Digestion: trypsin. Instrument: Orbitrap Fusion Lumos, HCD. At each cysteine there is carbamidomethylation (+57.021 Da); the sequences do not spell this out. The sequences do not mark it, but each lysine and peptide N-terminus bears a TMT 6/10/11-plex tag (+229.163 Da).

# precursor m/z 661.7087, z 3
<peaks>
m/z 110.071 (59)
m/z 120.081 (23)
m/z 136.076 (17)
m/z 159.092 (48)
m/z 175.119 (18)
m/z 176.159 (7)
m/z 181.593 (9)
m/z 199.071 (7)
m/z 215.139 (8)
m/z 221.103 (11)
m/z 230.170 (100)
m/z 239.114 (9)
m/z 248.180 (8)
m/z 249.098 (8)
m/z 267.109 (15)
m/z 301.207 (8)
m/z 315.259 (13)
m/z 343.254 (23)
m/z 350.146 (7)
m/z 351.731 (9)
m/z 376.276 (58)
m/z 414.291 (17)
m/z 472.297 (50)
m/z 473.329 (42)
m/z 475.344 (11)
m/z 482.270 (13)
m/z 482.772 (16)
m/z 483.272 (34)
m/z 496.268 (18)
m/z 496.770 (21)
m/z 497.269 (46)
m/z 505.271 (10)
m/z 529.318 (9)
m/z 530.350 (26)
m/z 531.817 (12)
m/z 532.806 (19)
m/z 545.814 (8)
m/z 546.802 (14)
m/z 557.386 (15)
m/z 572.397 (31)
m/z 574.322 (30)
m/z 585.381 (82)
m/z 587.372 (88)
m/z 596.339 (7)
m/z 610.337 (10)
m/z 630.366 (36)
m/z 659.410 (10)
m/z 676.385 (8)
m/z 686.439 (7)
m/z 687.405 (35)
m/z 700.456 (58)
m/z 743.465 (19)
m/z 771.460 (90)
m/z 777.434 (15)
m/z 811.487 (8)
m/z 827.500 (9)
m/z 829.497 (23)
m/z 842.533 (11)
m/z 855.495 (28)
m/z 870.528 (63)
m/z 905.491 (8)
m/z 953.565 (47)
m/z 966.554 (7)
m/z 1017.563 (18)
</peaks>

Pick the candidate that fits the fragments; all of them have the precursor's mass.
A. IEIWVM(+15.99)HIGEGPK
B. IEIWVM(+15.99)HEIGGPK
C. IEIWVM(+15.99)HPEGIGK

Answer: B
The number of matched b and y ions is 11 for A, 13 for B and 9 for C.

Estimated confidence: 99%
Peak assignments:
m/z 110.071: H immonium
m/z 159.092: W immonium
m/z 230.170: intact tag
m/z 239.114: int. HE-CO
m/z 249.098: int. HE-H2O
m/z 267.109: int. HE
m/z 315.259: a1
m/z 343.254: b1
m/z 376.276: y1
m/z 472.297: b2
m/z 473.329: y2
m/z 530.350: y3
m/z 557.386: a3
m/z 585.381: b3
m/z 587.372: y4
m/z 700.456: y5
m/z 743.465: a4
m/z 771.460: b4
m/z 811.487: y6-H2O
m/z 829.497: y6
m/z 842.533: a5
m/z 870.528: b5
m/z 953.565: b6-CH4SO
m/z 966.554: y7
m/z 1017.563: b6